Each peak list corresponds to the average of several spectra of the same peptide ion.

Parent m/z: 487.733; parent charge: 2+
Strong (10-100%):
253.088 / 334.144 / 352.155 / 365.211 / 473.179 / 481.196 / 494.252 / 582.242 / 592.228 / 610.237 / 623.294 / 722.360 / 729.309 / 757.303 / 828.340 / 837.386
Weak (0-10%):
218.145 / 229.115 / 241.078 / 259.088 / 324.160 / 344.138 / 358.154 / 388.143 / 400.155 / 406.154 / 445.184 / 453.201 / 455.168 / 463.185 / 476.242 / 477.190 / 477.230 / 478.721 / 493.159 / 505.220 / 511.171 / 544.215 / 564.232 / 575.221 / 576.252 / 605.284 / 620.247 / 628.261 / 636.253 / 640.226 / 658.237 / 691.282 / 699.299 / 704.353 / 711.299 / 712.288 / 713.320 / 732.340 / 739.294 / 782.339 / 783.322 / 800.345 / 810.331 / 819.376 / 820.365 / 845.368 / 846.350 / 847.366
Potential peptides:
- HDVEEFAK | 0.99
Modified residues: none
Formula: C43H63N11O15
Monoisotopic mass: 973.4505 Da
What each peak is:
218.15	y2
365.21	y3
494.25	y4
623.29	y5
722.36	y6
837.39	y7
253.09	b2
352.16	b3
481.20	b4
610.24	b5
757.30	b6
828.34	b7
476.24	y4-H2O
477.23	y4-NH3
605.28	y5-H2O
704.35	y6-H2O
819.38	y7-H2O
820.37	y7-NH3
334.14	b3-H2O
463.19	b4-H2O
592.23	b5-H2O
739.29	b6-H2O
810.33	b7-H2O
324.16	a3
453.20	a4
582.24	a5
729.31	a6
800.35	a7
478.72	p-H2O^2
229.12	internal VE
241.08	internal EE-H2O
259.09	internal EE
344.14	internal DVE
358.15	internal VEE
388.14	internal EEF-H2O
406.15	internal EEF
473.18	internal DVEE
477.19	internal EEFA
505.22	internal VEEF

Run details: The origin of the sample is Zea mays. Acquired with CID fragmentation.